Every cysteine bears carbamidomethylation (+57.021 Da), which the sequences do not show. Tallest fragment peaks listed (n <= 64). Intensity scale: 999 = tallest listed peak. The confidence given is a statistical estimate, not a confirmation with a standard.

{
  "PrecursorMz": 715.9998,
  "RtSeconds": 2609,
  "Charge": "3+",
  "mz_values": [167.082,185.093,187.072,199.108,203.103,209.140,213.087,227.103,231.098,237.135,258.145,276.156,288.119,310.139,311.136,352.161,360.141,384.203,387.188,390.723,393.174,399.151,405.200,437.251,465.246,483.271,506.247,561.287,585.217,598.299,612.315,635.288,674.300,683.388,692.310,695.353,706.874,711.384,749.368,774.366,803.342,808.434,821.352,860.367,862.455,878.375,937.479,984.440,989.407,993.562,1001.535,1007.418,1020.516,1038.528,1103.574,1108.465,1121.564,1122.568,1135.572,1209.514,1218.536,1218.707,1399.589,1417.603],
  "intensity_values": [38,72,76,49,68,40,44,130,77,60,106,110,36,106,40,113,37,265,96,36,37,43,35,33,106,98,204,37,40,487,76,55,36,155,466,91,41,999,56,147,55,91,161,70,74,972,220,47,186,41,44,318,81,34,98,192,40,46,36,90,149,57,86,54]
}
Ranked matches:
#1 FVHVDIPETTEGEGETEEK (confident, 99%)
Mods: none | Formula: C92H140N22O37 | Monoisotopic mass: 2144.9750 Da | Precursor mass error: +1.2 ppm | Share of listed intensity explained: 82% | Backbone bonds with an ion: 15 of 18
Peak assignments: 187.07: internal-EG, 199.11: internal-PE-CO, 203.10: y_3^2, 209.14: internal-VH-CO, 213.09: internal-ET-H2O, 227.10: internal-PE, 231.10: internal-ET, 237.14: internal-VH, 258.15: y_2-H2O, 276.16: y_2, 288.12: internal-TEG, 352.16: internal-HVD, 360.14: internal-ETE, 384.20: b_3, 387.19: y_3-H2O, 405.20: y_3, 465.25: internal-HVDI, 483.27: b_4, 506.25: y_4, 561.29: b_10-H2O^2, 598.30: b_5, 635.29: y_5, 674.30: y_6-H2O, 683.39: a_6, 692.31: y_6, 711.38: b_6, 803.34: y_7-H2O, 808.43: b_7, 821.35: y_7, 860.37: y_8-H2O, 878.38: y_8, 937.48: b_8, 989.41: y_9-H2O, 1007.42: y_9, 1020.52: b_9-H2O, 1038.53: b_9, 1108.47: y_10, 1121.56: b_10-H2O, 1122.57: b_10-H2O isotope, 1209.51: y_11, 1417.60: y_13-H2O

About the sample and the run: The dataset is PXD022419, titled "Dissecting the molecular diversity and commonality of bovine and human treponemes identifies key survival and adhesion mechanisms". Sample conditions: organism: Treponema phagedenis; material: cell pellet. Digestion of the proteins employed trypsin. The peptides were measured on Q Exactive.